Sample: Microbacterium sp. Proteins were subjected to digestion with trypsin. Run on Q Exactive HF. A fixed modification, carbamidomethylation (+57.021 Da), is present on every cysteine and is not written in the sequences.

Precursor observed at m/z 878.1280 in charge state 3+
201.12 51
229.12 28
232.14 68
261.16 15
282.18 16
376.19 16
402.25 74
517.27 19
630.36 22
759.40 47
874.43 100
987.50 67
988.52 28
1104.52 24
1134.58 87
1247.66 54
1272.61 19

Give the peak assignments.
232.14 = y2 +GR; 402.25 = y4 +AV; 517.27 = y5 +D; 630.36 = y6 +I; 759.40 = y7 +E; 874.43 = y8 +D; 987.50 = y9 +I; 1134.58 = y10 +F; 1247.66 = y11 +I; 229.12 = b2 +DL; 376.19 = b3 +F; 1104.52 = b10; 1272.61 = b12 +PA; 201.12 = a2; 282.18 = internal-PAI

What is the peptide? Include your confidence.
* DLFSQAKENAPAIIFIDEIDAVGR [very high, 99%]

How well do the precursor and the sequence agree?
Taking 878.1254 as the calculated m/z, the error equals +2.9 ppm.

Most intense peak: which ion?
m/z 874.43 corresponds to y8, i.e. the last 8 residues (DEIDAVGR), charge 1+.

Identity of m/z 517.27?
The peak at m/z 517.27 comes from y5, that is, the last 5 residues (DAVGR), charge 1+.

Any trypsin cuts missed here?
The chain stayed uncut after K7, which makes 1.